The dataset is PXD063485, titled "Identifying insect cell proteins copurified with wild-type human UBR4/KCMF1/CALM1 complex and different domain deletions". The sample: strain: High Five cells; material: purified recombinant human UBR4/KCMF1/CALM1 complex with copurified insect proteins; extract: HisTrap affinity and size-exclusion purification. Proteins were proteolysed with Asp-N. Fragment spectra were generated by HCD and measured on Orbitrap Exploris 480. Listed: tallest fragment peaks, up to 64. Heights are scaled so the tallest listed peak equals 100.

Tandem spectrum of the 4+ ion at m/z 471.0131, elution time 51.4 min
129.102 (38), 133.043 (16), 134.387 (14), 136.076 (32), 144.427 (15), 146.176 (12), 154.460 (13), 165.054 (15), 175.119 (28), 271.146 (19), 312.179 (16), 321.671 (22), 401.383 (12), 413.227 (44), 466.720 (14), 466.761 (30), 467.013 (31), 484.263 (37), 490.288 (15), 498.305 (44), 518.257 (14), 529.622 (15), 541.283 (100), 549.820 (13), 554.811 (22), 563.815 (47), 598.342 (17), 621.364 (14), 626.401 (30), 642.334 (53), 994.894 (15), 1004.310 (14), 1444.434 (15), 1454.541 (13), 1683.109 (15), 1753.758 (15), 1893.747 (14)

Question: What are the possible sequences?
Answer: DRLLKVNGTELTGATHR [confident]

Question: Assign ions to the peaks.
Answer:
175.119  y1
312.179  y2
413.227  y3
484.263  y4
541.283  y5
271.146  y5++
642.334  y6
321.671  y6++
498.305  b4
626.401  b5
563.815  b10++
490.288  b9-H2O++
554.811  b10-H2O++
466.761  p-NH3++++
467.013  p-NH3++++ iso1

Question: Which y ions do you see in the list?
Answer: y1, y2, y3, y4, y5 and y6.

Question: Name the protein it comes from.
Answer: Protein lap4 isoform X1 (LOC113496801, A0A7E5VUW9), residues 1251 to 1267.